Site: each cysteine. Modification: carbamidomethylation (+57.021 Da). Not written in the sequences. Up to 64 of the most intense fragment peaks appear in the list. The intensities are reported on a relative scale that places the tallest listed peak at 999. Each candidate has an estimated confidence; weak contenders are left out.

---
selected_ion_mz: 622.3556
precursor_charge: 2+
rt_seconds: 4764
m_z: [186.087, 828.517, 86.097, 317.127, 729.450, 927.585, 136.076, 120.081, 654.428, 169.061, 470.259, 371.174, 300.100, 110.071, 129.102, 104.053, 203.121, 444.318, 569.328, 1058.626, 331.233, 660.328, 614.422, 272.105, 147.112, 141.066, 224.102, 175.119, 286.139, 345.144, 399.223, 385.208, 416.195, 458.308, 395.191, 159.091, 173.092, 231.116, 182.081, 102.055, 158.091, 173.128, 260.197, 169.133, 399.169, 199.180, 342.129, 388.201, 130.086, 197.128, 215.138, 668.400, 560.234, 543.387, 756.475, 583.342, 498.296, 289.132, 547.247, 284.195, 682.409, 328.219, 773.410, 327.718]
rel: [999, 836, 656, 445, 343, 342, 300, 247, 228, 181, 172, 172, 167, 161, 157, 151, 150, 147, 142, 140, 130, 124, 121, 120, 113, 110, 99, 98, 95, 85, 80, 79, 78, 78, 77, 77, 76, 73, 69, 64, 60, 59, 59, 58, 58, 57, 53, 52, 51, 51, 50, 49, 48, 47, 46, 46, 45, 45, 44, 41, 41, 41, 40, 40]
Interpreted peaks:
m/z 147.112: y(1)
m/z 260.197: y(2)
m/z 331.233: y(3)
m/z 444.318: y(4)
m/z 543.387: y(5)
m/z 614.422: y(6)
m/z 729.450: y(7)
m/z 828.517: y(8)
m/z 927.585: y(9)
m/z 1058.626: y(10)
m/z 186.087: b(2)
m/z 317.127: b(3)
m/z 416.195: b(4)
m/z 129.102: y(1)-H2O
m/z 130.086: y(1)-NH3
m/z 169.061: b(2)-NH3
m/z 300.100: b(3)-NH3
m/z 399.169: b(4)-NH3
m/z 158.091: a(2)
m/z 289.132: a(3)
m/z 388.201: a(4)
m/z 203.121: int(MV-CO)
m/z 231.116: int(MV)
m/z 284.195: int(AVL)
m/z 286.139: int(VDA)
m/z 385.208: int(VVDA)
m/z 399.223: int(DAVL)
m/z 86.097: immonium L/I
m/z 104.053: immonium M
Possible sequences:
1) ANMVVDAVLAIK, very high, 99%
Modifications: none | Chemical formula: C55H98N14O16S | Cleavages seen: 10 of 11 | From protein: T-complex protein 1 subunit alpha (TCP1, P17987) | Organism: Homo sapiens | Order not fixed by the main ion series: A1-N2

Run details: Sample source (organism): Homo sapiens. Recorded for this sample: material: lung tissue; clinical group: lung adenocarcinoma tumor; method: nanoLC-MS/MS, Q Exactive Plus, data-dependent, label-free. Fragmented using HCD.